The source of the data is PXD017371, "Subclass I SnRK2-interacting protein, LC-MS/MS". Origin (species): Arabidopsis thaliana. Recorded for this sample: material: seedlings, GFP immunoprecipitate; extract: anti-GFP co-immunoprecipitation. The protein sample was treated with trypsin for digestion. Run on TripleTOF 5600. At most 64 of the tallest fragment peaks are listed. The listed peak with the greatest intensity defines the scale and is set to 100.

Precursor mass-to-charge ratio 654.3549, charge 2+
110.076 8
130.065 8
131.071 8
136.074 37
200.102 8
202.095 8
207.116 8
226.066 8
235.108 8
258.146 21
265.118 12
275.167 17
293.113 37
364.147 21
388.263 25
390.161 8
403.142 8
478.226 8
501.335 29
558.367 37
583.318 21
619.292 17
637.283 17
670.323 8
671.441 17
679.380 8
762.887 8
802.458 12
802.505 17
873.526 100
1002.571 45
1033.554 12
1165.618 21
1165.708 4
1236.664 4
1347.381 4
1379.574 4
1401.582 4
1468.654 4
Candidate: AAYEAMLGLIQK 99%
Molecular formula: C59H98N14O17S; Precursor error: -0.2 ppm; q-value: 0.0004
Explained peaks: 275.17 is y2 | 501.34 is y4 | 558.37 is y5 | 671.44 is y6 | 873.53 is y8 | 1002.57 is y9 | 1165.62 is y10 | 583.32 is y10++ | 1236.66 is y11 | 1033.55 is b10 | 258.15 is y2-NH3 | 235.11 is internal AY | 265.12 is internal YE-CO | 293.11 is internal YE | 364.15 is internal AYE | 136.07 is imm(Y)